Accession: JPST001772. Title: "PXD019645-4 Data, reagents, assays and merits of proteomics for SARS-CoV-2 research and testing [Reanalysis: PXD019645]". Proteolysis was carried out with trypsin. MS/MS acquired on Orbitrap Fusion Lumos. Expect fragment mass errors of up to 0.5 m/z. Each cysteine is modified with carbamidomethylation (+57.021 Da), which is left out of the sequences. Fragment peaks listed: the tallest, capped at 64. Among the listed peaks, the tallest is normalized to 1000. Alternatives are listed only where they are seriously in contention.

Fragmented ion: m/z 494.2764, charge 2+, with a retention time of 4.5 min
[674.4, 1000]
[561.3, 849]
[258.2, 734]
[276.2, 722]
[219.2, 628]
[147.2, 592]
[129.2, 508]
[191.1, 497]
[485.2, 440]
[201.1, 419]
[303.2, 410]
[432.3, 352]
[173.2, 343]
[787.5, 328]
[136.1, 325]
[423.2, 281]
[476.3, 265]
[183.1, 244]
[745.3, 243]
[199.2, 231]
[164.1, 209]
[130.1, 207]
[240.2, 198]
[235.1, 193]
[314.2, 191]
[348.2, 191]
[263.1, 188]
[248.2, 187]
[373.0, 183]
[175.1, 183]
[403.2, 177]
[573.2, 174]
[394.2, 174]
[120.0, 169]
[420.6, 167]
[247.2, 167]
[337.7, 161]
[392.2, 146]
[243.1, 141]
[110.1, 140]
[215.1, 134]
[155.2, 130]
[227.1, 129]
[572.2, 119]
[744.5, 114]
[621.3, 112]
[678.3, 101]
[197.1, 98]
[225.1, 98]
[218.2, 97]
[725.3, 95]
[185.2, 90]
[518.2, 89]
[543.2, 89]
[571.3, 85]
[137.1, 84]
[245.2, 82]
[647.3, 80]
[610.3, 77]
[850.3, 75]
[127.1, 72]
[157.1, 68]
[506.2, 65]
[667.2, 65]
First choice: EALLEEKR, 0.99
Formula: C42H74N12O15; Theoretical neutral mass: 986.5397 Da; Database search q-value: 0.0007; Observed mass: 986.538 Da
Peak identities: 157.1 = y1-H2O+; 173.2 = a2+; 175.1 = y1+; 183.1 = b2-H2O+; 201.1 = b2+; 303.2 = y2+; 314.2 = b3+; 337.7 = y5++; 432.3 = y3+; 485.2 = parent-H2O++; 561.3 = y4+; 667.2 = b6-H2O+; 674.4 = y5+; 787.5 = y6+